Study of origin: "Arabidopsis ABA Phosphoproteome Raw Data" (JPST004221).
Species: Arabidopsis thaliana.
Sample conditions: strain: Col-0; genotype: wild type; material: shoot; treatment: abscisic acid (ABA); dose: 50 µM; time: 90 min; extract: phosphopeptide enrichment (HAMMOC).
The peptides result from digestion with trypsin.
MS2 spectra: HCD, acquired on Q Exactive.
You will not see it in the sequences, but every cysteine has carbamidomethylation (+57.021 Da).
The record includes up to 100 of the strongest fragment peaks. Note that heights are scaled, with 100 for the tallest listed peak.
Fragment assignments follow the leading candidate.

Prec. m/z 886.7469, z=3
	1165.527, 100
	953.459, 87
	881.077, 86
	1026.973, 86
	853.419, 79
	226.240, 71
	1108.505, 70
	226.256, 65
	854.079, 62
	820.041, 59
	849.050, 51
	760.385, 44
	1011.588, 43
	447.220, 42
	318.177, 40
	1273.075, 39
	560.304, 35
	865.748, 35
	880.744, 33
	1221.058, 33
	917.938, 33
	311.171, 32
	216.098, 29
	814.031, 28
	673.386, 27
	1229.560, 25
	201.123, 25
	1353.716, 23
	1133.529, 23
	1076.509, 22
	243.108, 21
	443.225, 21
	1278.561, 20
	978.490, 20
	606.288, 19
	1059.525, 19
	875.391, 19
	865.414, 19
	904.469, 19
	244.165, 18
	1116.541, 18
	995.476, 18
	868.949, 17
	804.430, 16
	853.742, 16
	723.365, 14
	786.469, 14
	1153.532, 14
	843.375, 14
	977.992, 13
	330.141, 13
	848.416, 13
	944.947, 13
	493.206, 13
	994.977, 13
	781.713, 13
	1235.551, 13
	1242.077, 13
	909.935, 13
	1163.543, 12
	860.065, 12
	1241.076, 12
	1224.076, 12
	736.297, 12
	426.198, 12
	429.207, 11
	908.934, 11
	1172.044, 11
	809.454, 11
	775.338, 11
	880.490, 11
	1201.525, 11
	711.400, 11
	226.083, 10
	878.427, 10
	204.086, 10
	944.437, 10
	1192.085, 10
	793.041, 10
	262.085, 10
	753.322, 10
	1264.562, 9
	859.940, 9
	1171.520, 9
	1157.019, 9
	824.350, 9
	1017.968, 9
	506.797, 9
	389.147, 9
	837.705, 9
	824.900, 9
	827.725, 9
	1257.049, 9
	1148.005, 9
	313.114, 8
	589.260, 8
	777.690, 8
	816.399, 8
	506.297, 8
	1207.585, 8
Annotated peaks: y3 318.177, y4 447.220, y5 560.304, y6 673.386, y7 786.469, y9 1011.588, y9++ 506.297, y13++ 760.385, y14++ 824.900, y15++ 853.419, y16++ 917.938, y17++ 953.459, y18++ 1026.973, y19++ 1108.505, y20++ 1165.527, y21++ 1229.560, y21+++ 820.041, y22++ 1273.075, y22+++ 849.050, b2 201.123, b4 443.225, b5 606.288, b6 753.322, y4-H2O 429.207, y12-NH3++ 723.365, y13-H3PO4++ 711.400, y14-NH3++ 816.399, y15-H3PO4++ 804.430, y16-H3PO4++ 868.949, y16-H2O++ 908.934, y17-H3PO4++ 904.469, y17-NH3++ 944.947, y18-H3PO4++ 977.992, y18-CH4SO++ 994.977, y18-H2O++ 1017.968, y19-H3PO4++ 1059.525, y19-CH4SO++ 1076.509, y20-H3PO4++ 1116.541, y20-CH4SO++ 1133.529, y20-NH3++ 1157.019, y22-H3PO4++ 1224.076, y22-CH4SO++ 1241.076, y22-NH3++ 1264.562, b3-H2O 311.171, b4-NH3 426.198, b5-NH3 589.260, b6-NH3 736.297, b14-H3PO4++ 775.338, b17-H3PO4++ 944.437, b22-H3PO4++ 1207.585, p-H3PO4+++ 854.079, p-CH4SO+++ 865.414, p-H2O+++ 880.744, p-NH3+++ 881.077, internal SQ 216.098, internal QN 243.108, internal SQN 330.141, internal SQNY 493.206, y9++ isotope 506.797, p-CH4SO+++ isotope 865.748, y18-H3PO4++ isotope 978.490, y18-CH4SO++ isotope 995.476
Best candidate: ISQNYM(ox)AEGEGQRS(ph)PQLLLEGNK
Confidence: 99%
Mods: oxidation on M6 and phosphorylation on S14 | Calculated monoisotopic mass: 2657.2156 Da | Error: +1.2 ppm | Backbone bonds with an ion: 16 of 22 | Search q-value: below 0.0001 | Observed mass: 2657.219 Da | Residues the ladder does not order: G11-S14, P15-Q16, G21-K23